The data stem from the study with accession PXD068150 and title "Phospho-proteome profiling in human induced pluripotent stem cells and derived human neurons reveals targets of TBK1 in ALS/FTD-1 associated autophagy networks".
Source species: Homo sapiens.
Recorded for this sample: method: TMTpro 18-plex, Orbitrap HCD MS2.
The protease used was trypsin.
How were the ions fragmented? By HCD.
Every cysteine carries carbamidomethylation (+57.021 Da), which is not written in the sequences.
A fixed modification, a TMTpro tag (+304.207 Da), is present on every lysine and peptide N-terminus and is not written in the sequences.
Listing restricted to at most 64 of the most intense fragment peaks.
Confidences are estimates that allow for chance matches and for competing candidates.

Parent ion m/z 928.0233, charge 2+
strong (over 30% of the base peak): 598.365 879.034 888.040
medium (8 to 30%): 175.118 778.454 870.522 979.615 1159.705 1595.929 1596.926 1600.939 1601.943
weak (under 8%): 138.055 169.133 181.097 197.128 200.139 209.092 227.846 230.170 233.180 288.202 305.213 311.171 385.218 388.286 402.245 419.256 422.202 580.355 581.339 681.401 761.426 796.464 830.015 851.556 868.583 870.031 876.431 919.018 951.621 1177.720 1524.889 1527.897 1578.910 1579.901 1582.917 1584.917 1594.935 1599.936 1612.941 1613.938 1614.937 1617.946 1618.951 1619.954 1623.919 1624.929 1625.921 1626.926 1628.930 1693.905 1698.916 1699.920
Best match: NKQPT[+79.9663]PVNIR
ID confidence: 0.99
Could also be: none found
Precursor error: -2.9 ppm
Bond coverage: 7 of 9
From protein: Chromatin target of PRMT1 protein (CHTOP, Q9Y3Y2)
Residues: 29-38
Organism: Homo sapiens
Precursor neutral mass: 1854.032 Da
Annotation:
169.133 → internal PV-CO
175.118 → y1
197.128 → internal PV
288.202 → y2
305.213 → whole tag
311.171 → internal PVN
385.218 → y3-NH3
402.245 → y3
419.256 → b1
580.355 → b5-H3PO4^2+
581.339 → y5-NH3
598.365 → y5
681.401 → y6-H3PO4
778.454 → y7-H3PO4
851.556 → b2
876.431 → y7
879.034 → prec-H3PO4^2+
919.018 → prec-H2O^2+
951.621 → a3
979.615 → b3
1159.705 → b5-H3PO4